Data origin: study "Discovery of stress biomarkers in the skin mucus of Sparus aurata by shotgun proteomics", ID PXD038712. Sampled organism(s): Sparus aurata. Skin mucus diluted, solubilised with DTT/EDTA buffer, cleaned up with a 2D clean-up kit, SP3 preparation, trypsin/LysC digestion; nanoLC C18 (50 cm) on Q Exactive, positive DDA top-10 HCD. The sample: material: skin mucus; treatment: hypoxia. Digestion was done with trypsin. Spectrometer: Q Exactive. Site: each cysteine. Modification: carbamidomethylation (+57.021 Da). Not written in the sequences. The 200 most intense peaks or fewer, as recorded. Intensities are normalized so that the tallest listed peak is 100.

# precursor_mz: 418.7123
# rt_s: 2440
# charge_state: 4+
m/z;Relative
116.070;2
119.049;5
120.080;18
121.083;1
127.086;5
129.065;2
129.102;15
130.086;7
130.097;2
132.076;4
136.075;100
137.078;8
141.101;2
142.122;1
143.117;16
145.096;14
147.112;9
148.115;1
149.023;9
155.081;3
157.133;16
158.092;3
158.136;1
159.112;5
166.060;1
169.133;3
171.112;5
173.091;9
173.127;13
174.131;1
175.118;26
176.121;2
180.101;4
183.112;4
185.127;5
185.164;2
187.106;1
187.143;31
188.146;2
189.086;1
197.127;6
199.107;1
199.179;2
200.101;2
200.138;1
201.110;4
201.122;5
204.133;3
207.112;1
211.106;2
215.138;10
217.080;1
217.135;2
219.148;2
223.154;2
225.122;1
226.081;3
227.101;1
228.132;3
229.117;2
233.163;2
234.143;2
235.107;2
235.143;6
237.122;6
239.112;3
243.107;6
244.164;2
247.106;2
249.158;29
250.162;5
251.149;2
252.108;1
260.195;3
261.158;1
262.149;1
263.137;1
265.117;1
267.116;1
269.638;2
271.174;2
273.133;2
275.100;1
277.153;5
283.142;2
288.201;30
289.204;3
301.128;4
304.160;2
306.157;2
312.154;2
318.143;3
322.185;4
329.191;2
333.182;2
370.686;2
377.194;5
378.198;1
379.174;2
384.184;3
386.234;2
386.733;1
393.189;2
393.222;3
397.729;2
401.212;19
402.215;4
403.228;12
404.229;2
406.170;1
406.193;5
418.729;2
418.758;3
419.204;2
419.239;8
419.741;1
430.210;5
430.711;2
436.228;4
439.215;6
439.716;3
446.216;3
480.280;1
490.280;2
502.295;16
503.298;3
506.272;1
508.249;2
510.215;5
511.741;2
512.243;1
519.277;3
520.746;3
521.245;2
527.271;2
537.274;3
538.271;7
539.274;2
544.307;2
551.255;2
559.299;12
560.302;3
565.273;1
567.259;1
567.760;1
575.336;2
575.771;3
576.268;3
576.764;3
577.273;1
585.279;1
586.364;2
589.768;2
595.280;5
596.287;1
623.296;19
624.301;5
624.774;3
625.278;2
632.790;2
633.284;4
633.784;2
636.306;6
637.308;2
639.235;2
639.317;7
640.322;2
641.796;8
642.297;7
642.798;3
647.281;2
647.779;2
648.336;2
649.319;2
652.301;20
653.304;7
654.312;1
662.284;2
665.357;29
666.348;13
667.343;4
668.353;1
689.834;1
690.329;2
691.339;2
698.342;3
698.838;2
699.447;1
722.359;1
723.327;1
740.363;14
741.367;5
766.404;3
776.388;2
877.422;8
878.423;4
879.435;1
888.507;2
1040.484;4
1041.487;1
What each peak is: y1 at 175.12 | y2 at 304.16 | y3 at 401.21 | y3^2+ at 201.11 | y4 at 538.27 | y4^2+ at 269.64 | y5 at 639.32 | y6 at 740.36 | y6^2+ at 370.69 | y7 at 877.42 | y7^2+ at 439.22 | y8 at 1040.48 | y8^2+ at 520.75 | y10^2+ at 641.80 | y11^2+ at 698.34 | b2 at 277.15 | b10^2+ at 636.31 | y1-NH3 at 158.09 | y3-NH3 at 384.18 | y6-H2O at 722.36 | y7-H2O^2+ at 430.21 | y8-H2O^2+ at 511.74 | y9-H2O^2+ at 575.77 | y9-NH3^2+ at 576.27 | y10-H2O^2+ at 632.79 | y10-NH3^2+ at 633.28 | b8-H2O^2+ at 508.25 | a2 at 249.16 | int NQY at 406.17 | immonium Y at 136.08 | immonium Y isotope at 137.08 | y1 isotope at 176.12 | a2 isotope at 250.16 | y3 isotope at 402.22 | y7-H2O^2+ isotope at 430.71 | y7^2+ isotope at 439.72 | y8-H2O^2+ isotope at 512.24 | y8^2+ isotope at 521.25 | y4 isotope at 539.27 | y10-NH3^2+ isotope at 633.78 | y5 isotope at 640.32 | y10^2+ isotope at 642.30 | y10^2+ 2nd isotope at 642.80 | y11^2+ isotope at 698.84 | y6 isotope at 741.37 | y7 isotope at 878.42 | y8 isotope at 1041.49
Top candidate: LYLNQYHTTHPER
Match confidence: 0.99
Other possibilities: none in contention
Modified residues: none; Monoisotopic mass: 1670.8165 Da; Mass error: +2.1 ppm; Cleavages seen: 10 of 12; Source protein: GDP-mannose pyrophosphorylase Aa (GMPPA, A0A671XDT0); Order not shown by the fragments: L1-Y2, N4-Q5
Likely interfering peptide: ATYVDLR, charge 2, m/z 419.23; its peaks: b2 at 173.09 | y2 at 288.20 | y3 at 403.23 | y4 at 502.30 | y5 at 665.36 | y6 at 766.40